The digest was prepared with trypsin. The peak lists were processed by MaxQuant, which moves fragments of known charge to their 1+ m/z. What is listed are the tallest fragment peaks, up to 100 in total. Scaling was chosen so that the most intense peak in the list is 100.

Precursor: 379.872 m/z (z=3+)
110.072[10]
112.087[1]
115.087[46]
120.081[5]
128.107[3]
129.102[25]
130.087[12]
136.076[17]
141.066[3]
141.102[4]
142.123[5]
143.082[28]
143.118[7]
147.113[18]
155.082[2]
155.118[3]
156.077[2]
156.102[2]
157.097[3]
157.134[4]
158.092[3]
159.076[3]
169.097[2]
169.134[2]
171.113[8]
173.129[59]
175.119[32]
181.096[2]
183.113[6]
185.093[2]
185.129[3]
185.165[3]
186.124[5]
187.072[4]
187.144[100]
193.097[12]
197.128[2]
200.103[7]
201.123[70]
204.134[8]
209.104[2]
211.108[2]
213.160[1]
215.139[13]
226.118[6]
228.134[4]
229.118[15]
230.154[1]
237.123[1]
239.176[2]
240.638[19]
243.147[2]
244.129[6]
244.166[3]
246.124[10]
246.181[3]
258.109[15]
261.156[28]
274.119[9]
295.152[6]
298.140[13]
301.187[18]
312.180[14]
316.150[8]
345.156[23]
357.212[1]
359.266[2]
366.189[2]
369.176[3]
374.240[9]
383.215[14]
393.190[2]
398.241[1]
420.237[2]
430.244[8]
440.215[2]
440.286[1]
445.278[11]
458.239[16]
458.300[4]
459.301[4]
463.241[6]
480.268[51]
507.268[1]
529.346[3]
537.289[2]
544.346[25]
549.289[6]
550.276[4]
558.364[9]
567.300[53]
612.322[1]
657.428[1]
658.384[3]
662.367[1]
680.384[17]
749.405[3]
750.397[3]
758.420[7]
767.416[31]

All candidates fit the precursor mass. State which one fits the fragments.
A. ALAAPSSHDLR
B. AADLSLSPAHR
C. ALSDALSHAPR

Choice B (AADLSLSPAHR). Compare the matched b and y ions: 2 for A, 10 for B and 6 for C.

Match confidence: near certain, 99%
Matched peaks: 175.119 -> y1 | 312.180 -> y2 | 383.215 -> y3 | 480.268 -> y4 | 240.638 -> y4^2+ | 567.300 -> y5 | 680.384 -> y6 | 767.416 -> y7 | 143.082 -> b2 | 258.109 -> b3 | 158.092 -> y1-NH3 | 295.152 -> y2-NH3 | 366.189 -> y3-NH3 | 463.241 -> y4-NH3 | 549.289 -> y5-H2O | 550.276 -> y5-NH3 | 662.367 -> y6-H2O | 749.405 -> y7-H2O | 750.397 -> y7-NH3 | 440.215 -> b5-H2O | 115.087 -> a2 | 298.140 -> int DLS-H2O | 316.150 -> int DLS | 393.190 -> int SPAH | 110.072 -> Imm-H | 112.087 -> Imm-R-NH3